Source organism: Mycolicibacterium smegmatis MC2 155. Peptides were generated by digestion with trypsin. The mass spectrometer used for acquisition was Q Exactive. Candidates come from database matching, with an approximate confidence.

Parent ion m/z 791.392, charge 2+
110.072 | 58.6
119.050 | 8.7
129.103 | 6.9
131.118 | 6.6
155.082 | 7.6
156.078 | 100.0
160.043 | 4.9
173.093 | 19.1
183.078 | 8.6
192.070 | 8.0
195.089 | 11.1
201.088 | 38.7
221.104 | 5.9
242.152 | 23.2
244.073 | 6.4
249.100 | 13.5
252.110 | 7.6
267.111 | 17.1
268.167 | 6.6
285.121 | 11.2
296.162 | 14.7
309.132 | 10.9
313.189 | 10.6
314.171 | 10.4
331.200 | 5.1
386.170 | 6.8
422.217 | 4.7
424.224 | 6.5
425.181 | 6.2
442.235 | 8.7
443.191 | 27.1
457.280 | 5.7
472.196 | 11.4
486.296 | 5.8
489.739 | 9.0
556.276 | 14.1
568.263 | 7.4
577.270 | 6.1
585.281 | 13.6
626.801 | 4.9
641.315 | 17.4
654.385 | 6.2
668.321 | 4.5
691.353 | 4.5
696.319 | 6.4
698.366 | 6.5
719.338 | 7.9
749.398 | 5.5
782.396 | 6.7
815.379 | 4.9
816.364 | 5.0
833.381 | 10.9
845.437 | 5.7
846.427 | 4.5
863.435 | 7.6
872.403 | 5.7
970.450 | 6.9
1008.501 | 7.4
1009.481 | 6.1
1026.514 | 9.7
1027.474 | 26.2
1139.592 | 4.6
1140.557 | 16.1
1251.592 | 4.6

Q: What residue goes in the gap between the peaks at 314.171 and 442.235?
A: That is a gap of 128.064, so it matches glutamine (Q) (residue mass 128.059).

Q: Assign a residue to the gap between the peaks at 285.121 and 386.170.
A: The gap is 101.049, which matches threonine (T), residue mass 101.048.

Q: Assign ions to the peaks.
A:
156.078  y1
110.072  Imm-H
201.088  b2
443.191  y4
1027.474  y9
242.152  internal LQ
173.093  a2
267.111  y2-H2O
1140.557  y10
296.162  b3-H2O
556.276  y5
472.196  internal GHNY
285.121  y2
195.089  internal GH
833.381  y7
309.132  internal GHN
313.189  internal ALQ
314.171  b3
1026.514  b9
442.235  b4
183.078  b2-H2O
719.338  y6
863.435  b8
252.110  internal HN
1008.501  b9-H2O
970.450  y8
386.170  y3
782.396  p-H2O^2
424.224  b4-H2O
425.181  y4-H2O
1009.481  b9-NH3
845.437  b8-H2O
749.398  b7
816.364  y7-NH3
815.379  y7-H2O
422.217  internal LGHN
1251.592  y11-NH3
1139.592  b10
846.427  b8-NH3
691.353  y12^2

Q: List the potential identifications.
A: EALQLGHNYIGTEH
Assignment confidence: 99%

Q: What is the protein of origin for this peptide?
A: ATP-dependent Clp protease ATP-binding subunit ClpC1 (clpC1, A0R574), residues 94 to 107.

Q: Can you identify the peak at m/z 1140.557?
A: The peak at m/z 1140.557 comes from y10, that is, the last 10 residues (LGHNYIGTEH), charge 1+.